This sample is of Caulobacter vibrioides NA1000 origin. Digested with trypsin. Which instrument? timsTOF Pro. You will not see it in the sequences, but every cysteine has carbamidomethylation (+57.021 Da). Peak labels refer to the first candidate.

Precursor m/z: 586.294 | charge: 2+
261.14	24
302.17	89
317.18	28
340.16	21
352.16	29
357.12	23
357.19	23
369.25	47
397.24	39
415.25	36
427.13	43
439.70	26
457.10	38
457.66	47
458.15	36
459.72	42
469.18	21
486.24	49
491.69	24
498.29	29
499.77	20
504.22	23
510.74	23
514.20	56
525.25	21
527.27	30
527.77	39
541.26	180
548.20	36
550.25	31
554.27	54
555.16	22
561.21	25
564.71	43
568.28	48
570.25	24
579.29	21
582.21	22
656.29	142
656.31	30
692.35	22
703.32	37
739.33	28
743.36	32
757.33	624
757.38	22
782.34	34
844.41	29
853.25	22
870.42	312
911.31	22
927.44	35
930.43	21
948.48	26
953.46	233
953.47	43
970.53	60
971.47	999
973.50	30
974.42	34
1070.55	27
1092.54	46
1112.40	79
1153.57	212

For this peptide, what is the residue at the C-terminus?
It is lysine (K).

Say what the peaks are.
[(302.17, "b3"), (397.24, "b4-H2O"), (415.25, "b4"), (486.24, "y9(2+)"), (498.29, "b5-H2O"), (541.26, "y5"), (656.29, "y6"), (739.33, "y7-H2O"), (757.33, "y7"), (757.38, "b8-H2O"), (844.41, "b9-H2O"), (870.42, "y8"), (953.46, "y9-H2O"), (971.47, "y9"), (1070.55, "y10")]

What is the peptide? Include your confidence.
TVTLTDGSSYK (confidence 0.99)

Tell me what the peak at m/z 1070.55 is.
The m/z 1070.55 peak is y10, meaning the last 10 residues (VTLTDGSSYK), charge 1+.